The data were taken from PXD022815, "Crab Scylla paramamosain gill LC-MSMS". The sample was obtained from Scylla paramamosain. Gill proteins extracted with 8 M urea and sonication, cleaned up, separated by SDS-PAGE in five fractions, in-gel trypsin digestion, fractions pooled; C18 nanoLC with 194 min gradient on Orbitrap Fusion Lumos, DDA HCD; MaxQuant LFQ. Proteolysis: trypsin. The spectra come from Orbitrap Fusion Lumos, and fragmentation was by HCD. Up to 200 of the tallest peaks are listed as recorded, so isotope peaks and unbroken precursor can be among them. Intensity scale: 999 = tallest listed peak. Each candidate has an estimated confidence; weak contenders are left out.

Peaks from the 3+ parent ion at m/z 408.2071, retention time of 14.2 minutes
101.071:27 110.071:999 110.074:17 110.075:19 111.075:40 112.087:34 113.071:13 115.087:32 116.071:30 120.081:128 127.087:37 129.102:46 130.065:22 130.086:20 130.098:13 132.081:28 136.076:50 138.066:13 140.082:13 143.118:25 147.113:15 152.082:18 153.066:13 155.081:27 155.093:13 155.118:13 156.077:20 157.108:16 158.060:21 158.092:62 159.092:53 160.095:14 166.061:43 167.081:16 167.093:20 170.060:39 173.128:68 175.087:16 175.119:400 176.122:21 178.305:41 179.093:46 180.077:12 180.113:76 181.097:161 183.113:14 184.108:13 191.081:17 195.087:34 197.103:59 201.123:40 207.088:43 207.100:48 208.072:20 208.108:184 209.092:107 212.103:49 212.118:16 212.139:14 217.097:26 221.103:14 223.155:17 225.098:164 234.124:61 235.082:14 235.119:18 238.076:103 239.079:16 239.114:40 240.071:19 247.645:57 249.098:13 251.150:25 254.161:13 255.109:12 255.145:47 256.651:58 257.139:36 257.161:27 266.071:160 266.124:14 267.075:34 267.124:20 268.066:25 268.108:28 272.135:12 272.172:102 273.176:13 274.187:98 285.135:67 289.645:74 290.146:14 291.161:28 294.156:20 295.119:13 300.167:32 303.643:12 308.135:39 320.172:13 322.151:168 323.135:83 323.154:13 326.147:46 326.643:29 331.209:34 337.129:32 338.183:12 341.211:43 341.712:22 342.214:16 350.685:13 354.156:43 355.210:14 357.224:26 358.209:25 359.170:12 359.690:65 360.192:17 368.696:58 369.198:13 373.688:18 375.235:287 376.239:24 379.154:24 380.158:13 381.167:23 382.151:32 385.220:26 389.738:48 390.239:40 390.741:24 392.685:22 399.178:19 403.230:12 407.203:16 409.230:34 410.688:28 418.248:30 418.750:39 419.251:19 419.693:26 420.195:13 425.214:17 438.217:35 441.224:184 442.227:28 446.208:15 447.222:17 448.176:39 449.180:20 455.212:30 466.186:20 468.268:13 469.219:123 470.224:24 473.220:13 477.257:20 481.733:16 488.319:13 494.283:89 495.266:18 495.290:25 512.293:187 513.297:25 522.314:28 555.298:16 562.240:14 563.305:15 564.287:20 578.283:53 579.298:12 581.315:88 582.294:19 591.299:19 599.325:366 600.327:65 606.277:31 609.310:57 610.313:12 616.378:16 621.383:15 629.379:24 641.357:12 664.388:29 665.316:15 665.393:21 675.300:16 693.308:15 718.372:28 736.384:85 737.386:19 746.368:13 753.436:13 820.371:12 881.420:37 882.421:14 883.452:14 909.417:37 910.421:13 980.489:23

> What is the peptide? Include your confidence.
* QPNFHSHTVR (0.99)

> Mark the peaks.
101.071 -> a1, 110.071 -> imm. H, 111.075 -> imm. H+i, 112.087 -> imm. R-17, 120.081 -> imm. F, 157.108 -> y1-18, 158.092 -> y1-17, 173.128 -> int TV-28, 175.119 -> y1, 176.122 -> y1+i, 183.113 -> int TV-18, 184.108 -> int PN-28, 197.103 -> int HS-28, 201.123 -> int TV, 207.088 -> int HS-18, 208.108 -> b2-18, 209.092 -> b2-17, 212.103 -> int PN, 221.103 -> int HT-18, 225.098 -> int HS, 239.114 -> int HT, 247.645 -> y4-18^2, 256.651 -> y4^2, 257.139 -> int FH-28, 257.161 -> y2-17, 274.187 -> y2, 285.135 -> int FH, 291.161 -> y5-18^2, 300.167 -> y5^2, 303.643 -> b5-18^2, 308.135 -> int SHT-18, 320.172 -> int HTV-18, 322.151 -> b3-18, 323.135 -> b3-17, 323.154 -> b3-18+i, 326.147 -> int SHT, 338.183 -> int HTV, 357.224 -> y3-18, 358.209 -> y3-17, 359.170 -> int PNF, 359.690 -> y6-18^2, 360.192 -> y6-18^2+i, 368.696 -> y6^2, 369.198 -> y6^2+i, 375.235 -> y3, 376.239 -> y3+i, 399.178 -> int NFH, 425.214 -> int SHTV, 469.219 -> b4-18, 470.224 -> b4-18+i, 494.283 -> y4-18, 495.266 -> y4-17, 495.290 -> y4-18+i, 512.293 -> y4, 513.297 -> y4+i, 581.315 -> y5-18, 582.294 -> y5-17, 599.325 -> y5, 600.327 -> y5+i, 606.277 -> b5-18, 693.308 -> b6-18, 718.372 -> y6-18, 736.384 -> y6, 737.386 -> y6+i, 883.452 -> y7

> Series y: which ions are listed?
y1, y2, y3, y4, y5, y6 and y7.

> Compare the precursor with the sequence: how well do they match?
Against the calculated m/z of 408.2074, the error is -0.7 ppm.

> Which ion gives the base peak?
m/z 110.071 is imm. H: the immonium ion of histidine.